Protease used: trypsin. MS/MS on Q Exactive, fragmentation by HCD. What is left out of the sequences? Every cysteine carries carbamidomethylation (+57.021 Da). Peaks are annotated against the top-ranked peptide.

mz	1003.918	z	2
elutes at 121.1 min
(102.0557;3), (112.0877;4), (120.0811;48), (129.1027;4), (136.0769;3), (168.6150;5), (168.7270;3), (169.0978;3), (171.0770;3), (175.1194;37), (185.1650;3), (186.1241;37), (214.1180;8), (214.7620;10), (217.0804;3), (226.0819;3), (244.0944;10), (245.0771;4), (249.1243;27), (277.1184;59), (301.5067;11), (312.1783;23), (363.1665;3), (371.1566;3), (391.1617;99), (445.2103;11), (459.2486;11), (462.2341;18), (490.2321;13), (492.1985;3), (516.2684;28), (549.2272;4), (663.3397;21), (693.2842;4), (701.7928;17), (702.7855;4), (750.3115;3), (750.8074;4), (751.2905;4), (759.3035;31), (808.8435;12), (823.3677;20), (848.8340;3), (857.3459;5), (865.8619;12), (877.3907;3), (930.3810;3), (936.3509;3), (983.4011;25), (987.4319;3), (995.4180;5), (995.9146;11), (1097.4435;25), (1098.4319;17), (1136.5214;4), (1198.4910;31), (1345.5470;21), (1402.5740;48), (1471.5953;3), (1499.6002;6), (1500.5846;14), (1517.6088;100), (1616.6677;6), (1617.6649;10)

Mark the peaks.
y1 175.12 | y2 312.18 | y3 459.25 | y4 516.27 | y5 663.34 | y6 823.37 | y7 983.40 | y8 1097.44 | y8++ 549.23 | y9 1198.49 | y10 1345.55 | y11 1402.57 | y11++ 701.79 | y12 1517.61 | y12++ 759.30 | y13 1616.67 | y13++ 808.84 | y14++ 865.86 | y15++ 930.38 | b2 277.12 | b3 391.16 | b4 490.23 | y11-NH3++ 693.28 | y12-H2O 1499.60 | y12-NH3 1500.58 | y12-H2O++ 750.31 | y14-NH3++ 857.35 | a2 249.12 | a3 363.17 | a4 462.23 | precursor-NH3++ 995.42 | internal NV-CO 186.12 | internal NV 214.12 | internal EN-H2O 226.08 | internal EN 244.09 | imm(E) 102.06 | imm(R-NH3) 112.09 | imm(F) 120.08 | y12-H2O++ isotope 750.81 | precursor-NH3++ isotope 995.91 | y13 isotope 1617.66

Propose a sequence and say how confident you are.
FENVN(+0.98)GFTNCCFGFHR (99%)

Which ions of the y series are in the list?
y1, y2, y3, y4, y5, y6, y7, y8, y9, y10, y11, y12, y13, y14 and y15.

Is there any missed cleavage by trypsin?
No missed sites.